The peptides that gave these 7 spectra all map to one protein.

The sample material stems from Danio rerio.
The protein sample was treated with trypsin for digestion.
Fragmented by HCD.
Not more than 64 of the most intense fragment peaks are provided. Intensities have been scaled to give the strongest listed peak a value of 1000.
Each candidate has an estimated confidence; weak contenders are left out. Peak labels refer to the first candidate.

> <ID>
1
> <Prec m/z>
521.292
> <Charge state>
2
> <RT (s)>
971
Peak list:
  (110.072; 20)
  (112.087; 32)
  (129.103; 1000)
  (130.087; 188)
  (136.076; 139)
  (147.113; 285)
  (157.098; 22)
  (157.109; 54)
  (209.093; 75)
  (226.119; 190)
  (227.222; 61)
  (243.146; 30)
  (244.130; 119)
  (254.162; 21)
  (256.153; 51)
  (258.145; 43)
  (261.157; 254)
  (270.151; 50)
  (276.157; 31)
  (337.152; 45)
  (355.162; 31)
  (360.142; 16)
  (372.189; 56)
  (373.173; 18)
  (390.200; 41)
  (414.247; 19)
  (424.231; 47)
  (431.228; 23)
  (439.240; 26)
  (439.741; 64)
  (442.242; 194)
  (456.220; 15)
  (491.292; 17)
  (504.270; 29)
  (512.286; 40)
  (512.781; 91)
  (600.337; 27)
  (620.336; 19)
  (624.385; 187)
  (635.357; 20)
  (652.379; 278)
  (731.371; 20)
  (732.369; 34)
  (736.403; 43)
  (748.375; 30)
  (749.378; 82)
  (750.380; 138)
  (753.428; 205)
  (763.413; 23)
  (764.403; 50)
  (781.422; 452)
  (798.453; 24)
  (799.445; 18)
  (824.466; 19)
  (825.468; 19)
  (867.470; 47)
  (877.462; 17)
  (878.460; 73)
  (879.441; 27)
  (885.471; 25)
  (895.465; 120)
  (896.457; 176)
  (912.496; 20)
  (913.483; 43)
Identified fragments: imm(R-NH3) at 112.087, y1-H2O+ at 129.103, y1-NH3+ at 130.087, y1+ at 147.113, y2-H2O+ at 243.146, y2-NH3+ at 244.130, b2+ at 254.162, y2+ at 261.157, b5++ at 270.151, y3-H2O+ at 372.189, y3-NH3+ at 373.173, y3+ at 390.200, a4+ at 414.247, b4-H2O+ at 424.231, b4+ at 442.242, precursor-H2O++ at 512.286, precursor-NH3++ at 512.781, y5+ at 600.337, a6+ at 624.385, b6-NH3+ at 635.357, b6+ at 652.379, a7+ at 753.428, b7-H2O+ at 763.413, b7-NH3+ at 764.403, b7+ at 781.422, a8+ at 867.470, b8-H2O+ at 877.462, y8+ at 885.471, b8+ at 895.465
Best match: RPTSPLENK
P(correct): 0.90
Runners-up: none

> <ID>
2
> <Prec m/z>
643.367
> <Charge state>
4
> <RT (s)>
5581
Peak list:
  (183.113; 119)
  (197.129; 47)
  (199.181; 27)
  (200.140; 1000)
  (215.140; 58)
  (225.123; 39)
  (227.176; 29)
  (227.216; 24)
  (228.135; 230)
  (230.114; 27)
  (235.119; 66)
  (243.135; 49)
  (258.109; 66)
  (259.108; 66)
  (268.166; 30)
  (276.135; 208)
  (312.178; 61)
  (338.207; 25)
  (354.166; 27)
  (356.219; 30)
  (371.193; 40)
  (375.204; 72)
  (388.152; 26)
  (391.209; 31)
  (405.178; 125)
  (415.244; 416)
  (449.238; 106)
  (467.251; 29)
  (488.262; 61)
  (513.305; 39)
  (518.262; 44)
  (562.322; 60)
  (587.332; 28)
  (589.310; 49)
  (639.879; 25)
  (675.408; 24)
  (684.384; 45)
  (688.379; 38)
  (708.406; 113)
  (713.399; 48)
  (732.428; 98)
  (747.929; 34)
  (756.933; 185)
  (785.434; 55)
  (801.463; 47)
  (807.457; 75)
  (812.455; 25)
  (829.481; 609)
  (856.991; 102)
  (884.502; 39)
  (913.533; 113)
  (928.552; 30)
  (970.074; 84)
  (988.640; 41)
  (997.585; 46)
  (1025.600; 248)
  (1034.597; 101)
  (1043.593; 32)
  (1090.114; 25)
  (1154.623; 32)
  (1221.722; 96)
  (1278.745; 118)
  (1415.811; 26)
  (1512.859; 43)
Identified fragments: internal-PV at 197.129, internal-LL-CO at 199.181, a2+ at 200.140, internal-EL-CO at 215.140, y3++ at 225.123, internal-LL at 227.176, b2+ at 228.135, internal-QE-CO at 230.114, internal-PH at 235.119, internal-EL at 243.135, internal-QE at 258.109, internal-PGL at 268.166, internal-FQ at 276.135, y2+ at 312.178, y5++ at 338.207, internal-ELL at 356.219, internal-QEL at 371.193, b3+ at 375.204, internal-HGPV at 391.209, internal-FQE at 405.178, y7++ at 415.244, y3+ at 449.238, internal-PHGPV at 488.262, y9++ at 513.305, internal-IFQE at 518.262, y4+ at 562.322, y12++ at 639.879, y5+ at 675.408, y13++ at 708.406, y6+ at 732.428, y14++ at 756.933, y15++ at 807.457, y7-NH3+ at 812.455, y7+ at 829.481, y16++ at 856.991, y17++ at 913.533, y8+ at 928.552, y18++ at 970.074, y9+ at 1025.600, y19++ at 1034.597, y20-NH3++ at 1090.114, y11+ at 1221.722, y12+ at 1278.745, y13+ at 1415.811, y14+ at 1512.859
Best match: NIFQELLVTPHGPVPVPGLIHHR
P(correct): 0.99
Runners-up: none

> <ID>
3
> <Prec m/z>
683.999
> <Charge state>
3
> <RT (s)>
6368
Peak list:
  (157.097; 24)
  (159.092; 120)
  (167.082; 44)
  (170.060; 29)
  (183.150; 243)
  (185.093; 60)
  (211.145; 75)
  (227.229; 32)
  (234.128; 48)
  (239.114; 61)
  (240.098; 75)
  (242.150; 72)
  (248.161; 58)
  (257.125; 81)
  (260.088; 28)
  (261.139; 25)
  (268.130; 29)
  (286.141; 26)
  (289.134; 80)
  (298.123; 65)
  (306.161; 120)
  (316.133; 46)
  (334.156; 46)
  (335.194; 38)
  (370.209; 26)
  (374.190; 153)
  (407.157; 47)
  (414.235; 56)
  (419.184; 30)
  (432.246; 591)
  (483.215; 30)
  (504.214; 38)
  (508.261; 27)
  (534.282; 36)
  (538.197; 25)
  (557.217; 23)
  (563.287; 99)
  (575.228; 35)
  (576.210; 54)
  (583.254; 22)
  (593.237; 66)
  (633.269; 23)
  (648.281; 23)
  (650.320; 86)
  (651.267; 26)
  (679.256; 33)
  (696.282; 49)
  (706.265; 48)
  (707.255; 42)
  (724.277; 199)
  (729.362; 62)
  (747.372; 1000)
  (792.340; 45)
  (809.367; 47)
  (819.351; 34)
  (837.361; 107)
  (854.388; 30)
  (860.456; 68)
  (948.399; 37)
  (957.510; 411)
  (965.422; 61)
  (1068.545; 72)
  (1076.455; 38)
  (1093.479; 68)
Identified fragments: internal-PS-CO at 157.097, imm(W) at 159.092, internal-PS-H2O at 167.082, internal-PL-CO at 183.150, internal-PS at 185.093, internal-PL at 211.145, internal-LQ at 242.150, y2+ at 248.161, internal-QQ at 257.125, internal-GSD at 260.088, internal-PST-H2O at 268.130, internal-PST at 286.141, internal-PSM-H2O at 298.123, a2+ at 306.161, internal-PSM at 316.133, b2+ at 334.156, y3+ at 335.194, internal-LQQ at 370.209, y7++ at 374.190, internal-FGSD at 407.157, y4-H2O+ at 414.235, y4+ at 432.246, y10-H2O++ at 534.282, y5+ at 563.287, b5-H2O+ at 575.228, b5+ at 593.237, y6+ at 650.320, a6+ at 696.282, b6-H2O+ at 706.265, b6+ at 724.277, y7-H2O+ at 729.362, y7+ at 747.372, a7+ at 809.367, b7-H2O+ at 819.351, b7+ at 837.361, y8+ at 860.456, b8-NH3+ at 948.399, y9+ at 957.510, b8+ at 965.422, y10-NH3+ at 1068.545, b9-NH3+ at 1076.455, b9+ at 1093.479
Best match: WFGSDMLQQPLPSMPSTK
P(correct): 0.99
Runners-up: none

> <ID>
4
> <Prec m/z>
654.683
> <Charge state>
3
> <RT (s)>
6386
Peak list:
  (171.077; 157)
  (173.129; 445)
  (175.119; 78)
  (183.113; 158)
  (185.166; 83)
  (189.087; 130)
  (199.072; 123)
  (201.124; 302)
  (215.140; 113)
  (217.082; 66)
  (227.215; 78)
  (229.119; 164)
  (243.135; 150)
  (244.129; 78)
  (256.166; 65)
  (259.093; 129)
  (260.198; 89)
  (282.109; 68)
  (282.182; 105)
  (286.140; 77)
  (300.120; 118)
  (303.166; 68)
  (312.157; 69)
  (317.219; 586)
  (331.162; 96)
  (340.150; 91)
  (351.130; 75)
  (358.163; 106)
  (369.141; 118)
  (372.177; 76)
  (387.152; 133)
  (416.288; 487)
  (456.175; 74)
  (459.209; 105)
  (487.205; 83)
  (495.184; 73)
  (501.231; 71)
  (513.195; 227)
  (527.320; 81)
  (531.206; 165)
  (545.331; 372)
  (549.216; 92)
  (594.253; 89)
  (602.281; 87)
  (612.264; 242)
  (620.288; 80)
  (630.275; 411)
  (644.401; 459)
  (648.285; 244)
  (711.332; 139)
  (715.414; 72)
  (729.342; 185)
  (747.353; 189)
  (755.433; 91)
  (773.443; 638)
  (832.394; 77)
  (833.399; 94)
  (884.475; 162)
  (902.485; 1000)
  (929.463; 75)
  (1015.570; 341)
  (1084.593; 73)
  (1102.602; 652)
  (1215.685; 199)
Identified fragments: internal-LS-CO at 173.129, internal-LS-H2O at 183.113, a2+ at 189.087, b2-H2O+ at 199.072, internal-LS at 201.124, internal-LE-CO at 215.140, b2+ at 217.082, internal-EV at 229.119, internal-LE at 243.135, internal-SGV at 244.129, internal-GVV at 256.166, internal-EE at 259.093, y2+ at 260.198, internal-EVG at 286.140, b3-H2O+ at 300.120, y3+ at 317.219, internal-SSGV at 331.162, internal-EEV-H2O at 340.150, internal-EEV at 358.163, internal-LEE at 372.177, b4-H2O+ at 387.152, y4+ at 416.288, internal-SLEE at 459.209, internal-EEVE at 487.205, y5-H2O+ at 527.320, b6-H2O+ at 531.206, y5+ at 545.331, b6+ at 549.216, a7+ at 620.288, b7-H2O+ at 630.275, y6+ at 644.401, b7+ at 648.285, b8-H2O+ at 729.342, b8+ at 747.353, y7-H2O+ at 755.433, y7+ at 773.443, y8-H2O+ at 884.475, y8+ at 902.485, b10-H2O+ at 929.463, y9+ at 1015.570, y10-H2O+ at 1084.593, y10+ at 1102.602, y11+ at 1215.685
Best match: ESTSSGVVLSLEEVEVGLK
P(correct): 0.99
Runners-up: none

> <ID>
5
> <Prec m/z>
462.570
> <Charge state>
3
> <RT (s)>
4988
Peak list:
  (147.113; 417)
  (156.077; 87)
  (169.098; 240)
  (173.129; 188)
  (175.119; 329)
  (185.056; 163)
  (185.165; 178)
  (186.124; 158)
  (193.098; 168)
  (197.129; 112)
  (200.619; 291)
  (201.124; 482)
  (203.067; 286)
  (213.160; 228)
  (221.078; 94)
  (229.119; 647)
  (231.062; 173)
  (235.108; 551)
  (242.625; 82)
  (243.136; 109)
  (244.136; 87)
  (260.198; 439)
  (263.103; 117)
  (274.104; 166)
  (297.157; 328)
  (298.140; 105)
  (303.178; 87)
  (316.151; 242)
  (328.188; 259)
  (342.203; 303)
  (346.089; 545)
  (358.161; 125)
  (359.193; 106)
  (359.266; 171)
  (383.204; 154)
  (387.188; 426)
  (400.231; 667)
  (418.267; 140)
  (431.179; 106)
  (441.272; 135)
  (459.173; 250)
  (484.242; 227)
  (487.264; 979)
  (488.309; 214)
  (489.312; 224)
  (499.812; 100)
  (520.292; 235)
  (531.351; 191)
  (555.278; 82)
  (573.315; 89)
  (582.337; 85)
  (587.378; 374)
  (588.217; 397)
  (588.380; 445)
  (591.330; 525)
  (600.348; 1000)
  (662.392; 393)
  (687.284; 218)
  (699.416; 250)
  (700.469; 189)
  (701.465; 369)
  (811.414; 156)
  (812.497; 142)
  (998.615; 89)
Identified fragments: y1+ at 175.119, y3++ at 200.619, a2+ at 203.067, b2+ at 231.062, y4++ at 244.136, y2+ at 303.178, internal-EVV at 328.188, internal-LEV at 342.203, b3+ at 346.089, internal-DLE at 358.161, y3-NH3+ at 383.204, y3+ at 400.231, a4+ at 431.179, internal-LEVV at 441.272, b4+ at 459.173, y4+ at 487.264, y5-H2O+ at 582.337, b5+ at 588.217, y5+ at 600.348, b6+ at 687.284, y6+ at 699.416
Best match: DDDLEVVLSPQR
P(correct): 0.99
Runners-up: none
Probable co-eluting peptide: ISDAPAQIVEVLK [z=3] - y1+ at 147.113, b2+ at 201.124, y2+ at 260.198, b3+ at 316.151, y3+ at 359.266, b4+ at 387.188, b5+ at 484.242, y4+ at 488.309, b6+ at 555.278, y5+ at 587.378

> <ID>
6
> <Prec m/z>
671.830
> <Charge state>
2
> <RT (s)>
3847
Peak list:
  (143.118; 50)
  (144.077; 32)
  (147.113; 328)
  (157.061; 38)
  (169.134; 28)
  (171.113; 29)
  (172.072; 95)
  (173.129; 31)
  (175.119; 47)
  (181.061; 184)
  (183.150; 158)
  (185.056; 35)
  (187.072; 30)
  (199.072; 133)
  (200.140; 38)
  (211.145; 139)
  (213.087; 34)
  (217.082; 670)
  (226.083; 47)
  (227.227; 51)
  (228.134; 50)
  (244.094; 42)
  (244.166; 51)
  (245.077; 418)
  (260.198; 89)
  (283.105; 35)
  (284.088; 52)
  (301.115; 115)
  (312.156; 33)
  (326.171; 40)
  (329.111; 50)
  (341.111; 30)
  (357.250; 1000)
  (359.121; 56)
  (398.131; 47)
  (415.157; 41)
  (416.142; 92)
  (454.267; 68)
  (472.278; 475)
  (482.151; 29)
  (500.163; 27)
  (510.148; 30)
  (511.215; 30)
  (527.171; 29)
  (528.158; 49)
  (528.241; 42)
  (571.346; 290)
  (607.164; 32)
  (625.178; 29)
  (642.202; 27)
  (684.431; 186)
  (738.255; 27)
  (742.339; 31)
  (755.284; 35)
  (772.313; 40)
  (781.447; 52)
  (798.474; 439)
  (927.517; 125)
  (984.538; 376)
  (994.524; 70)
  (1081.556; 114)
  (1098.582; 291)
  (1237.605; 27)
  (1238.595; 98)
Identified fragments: internal-NG-CO at 144.077, y1+ at 147.113, internal-NG at 172.072, internal-PI-CO at 183.150, internal-GE at 187.072, internal-NL-CO at 200.140, internal-PI at 211.145, internal-DP at 213.087, a2+ at 217.082, internal-EN-H2O at 226.083, internal-NL at 228.134, internal-EN at 244.094, b2+ at 245.077, y2+ at 260.198, internal-ENG-H2O at 283.105, internal-ENG at 301.115, internal-VDP at 312.156, internal-DPI at 326.171, b3-H2O+ at 341.111, y3+ at 357.250, b3+ at 359.121, b4-H2O+ at 398.131, internal-NGEN at 415.157, b4+ at 416.142, y4-H2O+ at 454.267, y4+ at 472.278, b5-H2O+ at 527.171, b5-NH3+ at 528.158, y5+ at 571.346, b6-NH3+ at 642.202, y6+ at 684.431, b7-NH3+ at 755.284, b7+ at 772.313, y7-NH3+ at 781.447, y7+ at 798.474, y8+ at 927.517, y9+ at 984.538, y10-NH3+ at 1081.556, y10+ at 1098.582
Best match: DENGENLVDPIK
P(correct): 0.99
Runners-up: none

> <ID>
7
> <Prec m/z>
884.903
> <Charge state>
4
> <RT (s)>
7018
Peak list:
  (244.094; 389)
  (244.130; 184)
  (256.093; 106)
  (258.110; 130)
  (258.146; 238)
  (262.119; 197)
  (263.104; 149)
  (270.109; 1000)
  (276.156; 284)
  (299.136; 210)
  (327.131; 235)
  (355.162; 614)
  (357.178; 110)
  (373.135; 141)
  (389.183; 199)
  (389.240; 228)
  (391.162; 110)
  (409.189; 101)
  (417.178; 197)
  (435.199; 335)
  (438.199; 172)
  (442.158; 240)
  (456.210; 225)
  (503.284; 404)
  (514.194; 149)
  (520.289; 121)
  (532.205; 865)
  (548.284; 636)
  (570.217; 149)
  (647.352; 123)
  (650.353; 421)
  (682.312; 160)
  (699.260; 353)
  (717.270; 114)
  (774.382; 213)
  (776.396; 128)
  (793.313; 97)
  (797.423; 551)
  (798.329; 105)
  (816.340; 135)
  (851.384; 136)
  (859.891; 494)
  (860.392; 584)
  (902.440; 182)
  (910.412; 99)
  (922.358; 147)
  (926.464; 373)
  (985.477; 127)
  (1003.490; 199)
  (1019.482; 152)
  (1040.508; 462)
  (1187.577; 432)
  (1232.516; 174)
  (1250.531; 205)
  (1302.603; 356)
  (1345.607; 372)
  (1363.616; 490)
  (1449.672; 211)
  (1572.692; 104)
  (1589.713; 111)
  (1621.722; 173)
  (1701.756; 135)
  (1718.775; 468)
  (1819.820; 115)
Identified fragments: internal-DQ at 244.094, b3-H2O+ at 256.093, internal-QE at 258.110, y2-H2O+ at 258.146, internal-FN at 262.119, internal-DF at 263.104, internal-PGD at 270.109, y2+ at 276.156, b4-H2O+ at 327.131, internal-PEQ at 355.162, internal-QEV at 357.178, internal-DQE at 373.135, y3+ at 389.240, internal-FNE at 391.162, internal-FFN at 409.189, internal-PGDF at 417.178, internal-PHAE at 435.199, b5-H2O+ at 442.158, internal-PEQT at 456.210, y4+ at 503.284, internal-PGDFD at 532.205, internal-PHAEL at 548.284, b6-H2O+ at 570.217, y5+ at 650.353, b13++ at 682.312, b7-H2O+ at 699.260, b7+ at 717.270, y6+ at 797.423, b8-H2O+ at 798.329, b8+ at 816.340, y14-NH3++ at 851.384, y14++ at 859.891, y14++ iso1 at 860.392, y15++ at 910.412, y7+ at 926.464, y8+ at 1040.508, y9+ at 1187.577, b12-H2O+ at 1232.516, b12+ at 1250.531, y10+ at 1302.603, b13-H2O+ at 1345.607, b13+ at 1363.616, y11+ at 1449.672, b15-NH3+ at 1572.692, b15+ at 1589.713, y13+ at 1621.722, y14-NH3+ at 1701.756, y14+ at 1718.775, y15+ at 1819.820
Best match: ESGADQEVPHAELPEQTPGDFDFNEFFNLEK
P(correct): 0.99
Runners-up: none

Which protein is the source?
Eukaryotic translation initiation factor 4E transporter isoform X1 (eif4enif1, A0AC58JRD3).

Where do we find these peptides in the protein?
DENGENLVDPIK (4-15), DDDLEVVLSPQR (102-113), RPTSPLENK (130-138), ESGADQEVPHAELPEQTPGDFDFNEFFNLEK (268-298), ESTSSGVVLSLEEVEVGLK (409-427), NIFQELLVTPHGPVPVPGLIHHR (527-549), WFGSDMLQQPLPSMPSTK (916-933).

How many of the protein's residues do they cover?
The sequence coverage is 124 of 944 residues, equal to 13%.